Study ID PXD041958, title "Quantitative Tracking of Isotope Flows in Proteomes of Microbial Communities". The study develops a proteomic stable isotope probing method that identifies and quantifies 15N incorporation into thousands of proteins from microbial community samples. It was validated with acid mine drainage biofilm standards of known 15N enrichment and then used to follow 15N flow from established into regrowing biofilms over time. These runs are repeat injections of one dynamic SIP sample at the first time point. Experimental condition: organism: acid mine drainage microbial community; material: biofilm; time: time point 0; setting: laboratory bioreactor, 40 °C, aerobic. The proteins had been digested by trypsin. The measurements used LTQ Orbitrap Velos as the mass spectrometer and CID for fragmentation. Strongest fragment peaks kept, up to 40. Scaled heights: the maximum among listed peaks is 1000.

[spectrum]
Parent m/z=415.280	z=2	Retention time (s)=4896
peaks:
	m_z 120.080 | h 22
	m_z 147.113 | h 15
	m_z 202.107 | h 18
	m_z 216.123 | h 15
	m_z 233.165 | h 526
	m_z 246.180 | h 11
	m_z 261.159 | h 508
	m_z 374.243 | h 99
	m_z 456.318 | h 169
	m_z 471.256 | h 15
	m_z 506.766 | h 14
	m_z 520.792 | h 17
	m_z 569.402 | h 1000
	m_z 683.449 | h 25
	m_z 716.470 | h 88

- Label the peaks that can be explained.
  y1 +K at 147.113; y2 +V at 246.180; y4 +PL at 456.318; y5 +L at 569.402; y6 +F at 716.470; b2 +LF at 261.159; b3 +L at 374.243; b6 +PLV at 683.449; a2 at 233.165; imm(F) at 120.080

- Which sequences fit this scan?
  LFLPLVK
Chance of being right: 98%

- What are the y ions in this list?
  y1, y2, y4, y5 and y6.

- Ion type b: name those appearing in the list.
  b2, b3 and b6.

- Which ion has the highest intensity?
  m/z 569.402 represents y5, namely the last 5 residues (LPLVK), charge 1+.